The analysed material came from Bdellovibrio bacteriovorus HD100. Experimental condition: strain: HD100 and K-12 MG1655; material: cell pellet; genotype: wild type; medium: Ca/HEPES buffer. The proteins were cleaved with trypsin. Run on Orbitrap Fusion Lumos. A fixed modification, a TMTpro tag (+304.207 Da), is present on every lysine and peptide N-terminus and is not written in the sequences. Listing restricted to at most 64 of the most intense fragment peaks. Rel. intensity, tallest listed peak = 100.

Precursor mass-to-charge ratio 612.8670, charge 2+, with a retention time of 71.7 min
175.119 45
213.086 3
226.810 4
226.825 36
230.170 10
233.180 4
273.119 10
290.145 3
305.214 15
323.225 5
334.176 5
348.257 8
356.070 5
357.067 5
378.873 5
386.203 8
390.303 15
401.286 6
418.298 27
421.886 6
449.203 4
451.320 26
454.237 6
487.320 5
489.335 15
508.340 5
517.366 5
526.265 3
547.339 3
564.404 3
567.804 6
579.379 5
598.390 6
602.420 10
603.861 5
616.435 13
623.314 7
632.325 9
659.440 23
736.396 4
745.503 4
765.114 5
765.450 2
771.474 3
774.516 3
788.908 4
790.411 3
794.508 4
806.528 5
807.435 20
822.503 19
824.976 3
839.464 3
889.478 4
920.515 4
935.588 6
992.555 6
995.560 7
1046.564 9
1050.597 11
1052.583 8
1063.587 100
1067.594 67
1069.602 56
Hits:
  IALGYLDR	firm, 99%
Modifications: only the fixed ones
Molecular formula: C50[13C]7H94N12[15N]2O15
Mass error: -0.3 ppm
Matched intensity: 33%
Protein's organism: Bdellovibrio bacteriovorus
Measured neutral mass: 1223.719 Da
Order not shown by the fragments: none
Marked peaks: 175.119 y1, 290.145 y2, 623.314 y5, 736.396 y6, 807.435 y7, 418.298 b1, 489.335 b2, 602.420 b3, 659.440 b4, 822.503 b5, 935.588 b6, 273.119 y2-NH3, 386.203 y3-NH3, 790.411 y7-NH3, 390.303 a1, 794.508 a5, 603.861 precursor-H2O²⁺, 334.176 internal LGY, 449.203 internal GYLD, 305.214 intact tag